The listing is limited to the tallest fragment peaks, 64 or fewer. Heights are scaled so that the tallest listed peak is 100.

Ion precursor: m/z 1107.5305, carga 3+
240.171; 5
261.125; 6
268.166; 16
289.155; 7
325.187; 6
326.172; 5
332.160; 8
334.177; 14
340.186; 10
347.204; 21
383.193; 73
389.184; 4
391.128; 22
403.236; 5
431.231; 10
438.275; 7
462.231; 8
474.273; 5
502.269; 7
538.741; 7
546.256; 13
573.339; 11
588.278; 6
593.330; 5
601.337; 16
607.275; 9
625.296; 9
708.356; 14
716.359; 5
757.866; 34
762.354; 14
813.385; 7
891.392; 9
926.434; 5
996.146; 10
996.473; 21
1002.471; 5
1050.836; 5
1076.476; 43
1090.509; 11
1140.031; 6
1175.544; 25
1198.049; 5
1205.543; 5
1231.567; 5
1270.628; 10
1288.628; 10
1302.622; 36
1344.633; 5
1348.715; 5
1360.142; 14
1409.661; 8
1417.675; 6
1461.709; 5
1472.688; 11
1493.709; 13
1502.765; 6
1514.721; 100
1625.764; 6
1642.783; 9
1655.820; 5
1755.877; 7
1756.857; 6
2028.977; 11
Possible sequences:
  GIYPAVDPLDSTSTM(ox)LQPEIVGQEHYDTAR picked at isotope +1 | 99%
Chemical formula: C144H223N37O51S
Monoisotopic mass: 3318.5714 Da
Share of listed intensity explained: 81%
Bonds covered: 19 of 29
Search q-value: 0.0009
Labelled peaks: 347.204 = y3+, 462.231 = y4+, 625.296 = y5+, 762.354 = y6+, 891.392 = y7+, 1076.476 = y9+, 538.741 = y9++, 1175.544 = y10+, 588.278 = y10++, 1288.628 = y11+, 1514.721 = y13+, 757.866 = y13++, 1642.783 = y14+, 1755.877 = y15+, 1002.471 = y17++, 1140.031 = y20++, 1302.622 = y23++, 1360.142 = y24++, 1409.661 = y25++, 1493.709 = y27++, 996.146 = y27+++, 334.177 = b3+, 431.231 = b4+, 502.269 = b5+, 601.337 = b6+, 716.359 = b7+, 1417.675 = b14+, 607.275 = y5-H2O+, 1270.628 = y11-H2O+, 1625.764 = y14-NH3+, 813.385 = y14-NH3++, 1461.709 = y27-CH4SO++, 403.236 = a4+, 474.273 = a5+, 573.339 = a6+, 261.125 = int. YP, 268.166 = int. PAV, 326.172 = int. DPL, 332.160 = int. YPA, 340.186 = int. PEI, 383.193 = int. PAVD, 389.184 = int. M(ox)LQ, 593.330 = int. PAVDPL, 996.473 = y27+++ M+1

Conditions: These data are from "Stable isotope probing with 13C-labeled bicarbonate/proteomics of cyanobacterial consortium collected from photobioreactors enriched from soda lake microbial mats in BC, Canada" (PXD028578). The sample was taken from Phormidium sp. OSCR. Experimental condition: material: cell pellet; treatment: 13C-bicarbonate (2% 13C); setting: stirred photobioreactor, 16:8 h light:dark. The protease used was trypsin. Spectra were acquired by HCD fragmentation; the instrument was Q Exactive.